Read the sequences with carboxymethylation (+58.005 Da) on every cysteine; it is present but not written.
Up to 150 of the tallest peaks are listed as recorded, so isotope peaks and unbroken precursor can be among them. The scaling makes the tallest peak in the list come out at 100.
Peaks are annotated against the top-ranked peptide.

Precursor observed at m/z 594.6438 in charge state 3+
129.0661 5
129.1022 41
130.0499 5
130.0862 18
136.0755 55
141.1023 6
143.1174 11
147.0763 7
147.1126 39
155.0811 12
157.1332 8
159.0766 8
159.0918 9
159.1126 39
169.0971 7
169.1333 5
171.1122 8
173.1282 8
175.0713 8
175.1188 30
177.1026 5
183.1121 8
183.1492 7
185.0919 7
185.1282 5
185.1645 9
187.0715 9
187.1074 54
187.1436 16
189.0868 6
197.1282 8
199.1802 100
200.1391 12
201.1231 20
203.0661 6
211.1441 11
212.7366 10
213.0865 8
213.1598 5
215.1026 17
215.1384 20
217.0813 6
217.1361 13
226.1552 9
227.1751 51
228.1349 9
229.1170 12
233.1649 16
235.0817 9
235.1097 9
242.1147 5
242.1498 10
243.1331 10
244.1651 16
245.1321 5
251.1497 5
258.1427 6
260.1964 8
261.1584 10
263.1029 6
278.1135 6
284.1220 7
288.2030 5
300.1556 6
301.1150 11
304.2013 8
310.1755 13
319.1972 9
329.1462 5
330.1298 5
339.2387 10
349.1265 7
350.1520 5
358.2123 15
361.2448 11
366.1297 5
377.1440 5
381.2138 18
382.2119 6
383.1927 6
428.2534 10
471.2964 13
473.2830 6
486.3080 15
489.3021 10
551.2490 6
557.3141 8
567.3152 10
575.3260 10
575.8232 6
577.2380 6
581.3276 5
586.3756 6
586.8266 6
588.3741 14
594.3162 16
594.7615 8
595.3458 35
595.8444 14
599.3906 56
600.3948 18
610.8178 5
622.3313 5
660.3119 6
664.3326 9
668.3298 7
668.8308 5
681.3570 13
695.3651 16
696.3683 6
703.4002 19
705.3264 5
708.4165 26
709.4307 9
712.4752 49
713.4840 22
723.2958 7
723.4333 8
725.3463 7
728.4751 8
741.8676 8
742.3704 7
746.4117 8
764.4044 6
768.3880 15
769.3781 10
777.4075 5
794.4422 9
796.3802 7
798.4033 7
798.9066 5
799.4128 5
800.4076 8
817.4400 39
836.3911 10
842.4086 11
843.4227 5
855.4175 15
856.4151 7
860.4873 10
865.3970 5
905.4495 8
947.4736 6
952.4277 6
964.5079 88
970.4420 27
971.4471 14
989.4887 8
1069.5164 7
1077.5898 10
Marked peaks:
175.1188	y1
473.2830	y4
586.3756	y5
723.4333	y6
860.4873	y7
610.8178	y10 2+
668.3298	y11 2+
741.8676	y12 2+
798.4033	y13 2+
187.1074	b2
169.0971	b2-H2O
159.1126	a2
668.8308	y11 2+ iso1
742.3704	y12 2+ iso1
798.9066	y13 2+ iso1
799.4128	y13 2+ iso2
Candidate: SVLFDTMQHHLALNR
Probability correct: 65%
Precursor neutral mass: 1780.910 Da

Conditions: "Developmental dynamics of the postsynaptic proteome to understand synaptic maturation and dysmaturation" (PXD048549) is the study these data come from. Species listed for the study: Callithrix jacchus and Mus musculus. Postsynaptic density purified by differential and sucrose gradient centrifugation; reduction, carboxymethylation, desalting, trypsin digestion; nano-LC C18 250 min gradient on Q Exactive HF-X, positive mode, top-10 data-dependent acquisition, label-free quantification. Recorded for this sample: health: normal; time: adult; extract: postsynaptic density fraction. Protein digestion was performed with trypsin. How were the spectra acquired? On Q Exactive HF-X, using HCD.